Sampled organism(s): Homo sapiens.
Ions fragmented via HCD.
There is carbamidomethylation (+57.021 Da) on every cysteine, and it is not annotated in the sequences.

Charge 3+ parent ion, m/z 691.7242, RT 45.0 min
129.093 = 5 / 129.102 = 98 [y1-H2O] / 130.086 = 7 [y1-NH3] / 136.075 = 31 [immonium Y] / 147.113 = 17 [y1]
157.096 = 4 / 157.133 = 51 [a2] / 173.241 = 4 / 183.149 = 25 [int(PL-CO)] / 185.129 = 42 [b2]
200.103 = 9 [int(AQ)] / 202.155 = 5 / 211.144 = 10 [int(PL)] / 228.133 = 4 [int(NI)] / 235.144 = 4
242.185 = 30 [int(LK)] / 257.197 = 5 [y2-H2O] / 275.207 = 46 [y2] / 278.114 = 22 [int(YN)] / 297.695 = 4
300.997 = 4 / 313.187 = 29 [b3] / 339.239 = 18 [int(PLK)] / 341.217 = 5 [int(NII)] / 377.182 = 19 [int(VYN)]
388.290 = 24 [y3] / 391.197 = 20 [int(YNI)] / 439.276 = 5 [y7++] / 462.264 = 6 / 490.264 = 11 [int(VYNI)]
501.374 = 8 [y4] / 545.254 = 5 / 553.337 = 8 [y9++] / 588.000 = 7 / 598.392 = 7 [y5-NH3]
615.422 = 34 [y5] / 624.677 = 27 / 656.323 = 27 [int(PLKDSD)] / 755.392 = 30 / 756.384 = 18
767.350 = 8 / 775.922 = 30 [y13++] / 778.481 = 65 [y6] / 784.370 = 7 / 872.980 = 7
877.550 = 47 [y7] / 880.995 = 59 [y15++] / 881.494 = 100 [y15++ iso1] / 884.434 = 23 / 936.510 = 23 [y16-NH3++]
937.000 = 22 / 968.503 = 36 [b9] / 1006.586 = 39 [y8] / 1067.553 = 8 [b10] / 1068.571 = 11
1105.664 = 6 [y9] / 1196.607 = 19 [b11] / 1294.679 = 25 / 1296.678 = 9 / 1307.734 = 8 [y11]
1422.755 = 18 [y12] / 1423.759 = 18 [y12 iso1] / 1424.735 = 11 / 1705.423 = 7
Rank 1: LAQPLKDSDVEVYNIIKK
Confidence in the match: very strong
Calculated monoisotopic mass: 2072.1518 Da
Explained intensity: 81%
Source protein: Serine hydroxymethyltransferase, cytosolic (SHMT1, P34896)
Taxon: Homo sapiens
Residues the ladder does not order: L1-A2, P4-L5, S8-D9